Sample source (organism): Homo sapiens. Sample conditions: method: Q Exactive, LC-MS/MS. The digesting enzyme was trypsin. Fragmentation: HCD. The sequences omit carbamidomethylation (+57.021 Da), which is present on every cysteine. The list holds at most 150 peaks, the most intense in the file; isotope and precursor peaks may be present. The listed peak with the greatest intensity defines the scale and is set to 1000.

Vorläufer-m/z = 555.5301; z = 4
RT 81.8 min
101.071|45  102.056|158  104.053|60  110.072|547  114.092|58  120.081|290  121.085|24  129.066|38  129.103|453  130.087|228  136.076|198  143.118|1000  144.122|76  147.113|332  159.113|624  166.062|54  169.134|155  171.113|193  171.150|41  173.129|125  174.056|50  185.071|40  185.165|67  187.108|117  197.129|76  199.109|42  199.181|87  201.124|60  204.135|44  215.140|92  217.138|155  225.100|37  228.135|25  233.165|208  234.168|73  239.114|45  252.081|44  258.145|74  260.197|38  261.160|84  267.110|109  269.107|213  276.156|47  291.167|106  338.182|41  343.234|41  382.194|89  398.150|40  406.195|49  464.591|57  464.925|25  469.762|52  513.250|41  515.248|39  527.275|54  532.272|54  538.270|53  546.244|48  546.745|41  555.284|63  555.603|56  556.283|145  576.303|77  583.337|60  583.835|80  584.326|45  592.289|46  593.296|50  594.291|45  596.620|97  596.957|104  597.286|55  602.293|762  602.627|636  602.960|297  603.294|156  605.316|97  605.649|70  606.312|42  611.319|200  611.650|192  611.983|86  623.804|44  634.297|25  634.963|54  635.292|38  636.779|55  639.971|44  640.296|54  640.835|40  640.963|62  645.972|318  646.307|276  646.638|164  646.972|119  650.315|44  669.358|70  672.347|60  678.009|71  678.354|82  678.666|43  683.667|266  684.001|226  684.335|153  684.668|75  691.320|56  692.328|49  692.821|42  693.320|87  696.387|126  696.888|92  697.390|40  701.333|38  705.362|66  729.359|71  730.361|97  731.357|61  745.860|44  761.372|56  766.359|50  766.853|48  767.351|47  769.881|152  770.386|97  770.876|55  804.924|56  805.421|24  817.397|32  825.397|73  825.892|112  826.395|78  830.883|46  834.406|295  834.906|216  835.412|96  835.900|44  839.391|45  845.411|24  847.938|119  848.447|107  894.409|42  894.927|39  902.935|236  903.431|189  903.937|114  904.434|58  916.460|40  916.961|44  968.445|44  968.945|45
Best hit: GLIMHEEENLDRLHQQEK 99%
Modified residues: none | Precursor mass error: +5.1 ppm | Intensity explained: 56% | Bonds covered: 12 of 17 | From protein: Nesprin-2 (SYNE2, Q8WXH0) | Species: Homo sapiens | Precursor neutral mass: 2218.091 Da | Order taken from the database: G1-L2, N9-L10, R12-H14
Matched peaks: y_1 +K = 147.11; y_2 +E = 276.16; y_4 +QQ = 532.27; y_7++ +RLH = 469.76; y_8++ +D = 527.28; y_10++ +NL = 640.84; y_11++ +E = 705.36; y_12++ +E = 769.88; y_13++ +E = 834.41; y_14++ +H = 902.94; y_14+++ = 602.29; y_15++ +M = 968.45; y_15+++ = 645.97; y_16+++ +I = 683.67; b_2 +GL = 171.11; y_1-H2O = 129.10; y_1-NH3 = 130.09; y_2-H2O = 258.15; y_4-NH3 = 515.25; y_12-NH3++ = 761.37; y_13-H2O++ = 825.40; y_13-NH3++ = 825.89; a_2 = 143.12; int. NL = 228.14; int. HE-CO = 239.11; int. HE = 267.11; int. MH = 269.11; int. IMH = 382.19; int. MHE = 398.15; imm. Q = 101.07; imm. E = 102.06; imm. M = 104.05; imm. H = 110.07; a_2 isotope = 144.12; y_14+++ isotope = 602.63; y_14+++ 2nd isotope = 602.96; y_14+++ 3rd isotope = 603.29; y_15+++ isotope = 646.31; y_15+++ 2nd isotope = 646.64; y_15+++ 3rd isotope = 646.97; y_16+++ isotope = 684.00; y_16+++ 2nd isotope = 684.34; y_16+++ 3rd isotope = 684.67; y_12++ isotope = 770.39; y_13-NH3++ isotope = 826.40; y_13++ isotope = 834.91; y_13++ 2nd isotope = 835.41; y_14++ isotope = 903.43; y_14++ 2nd isotope = 903.94; y_14++ 3rd isotope = 904.43; y_15++ isotope = 968.95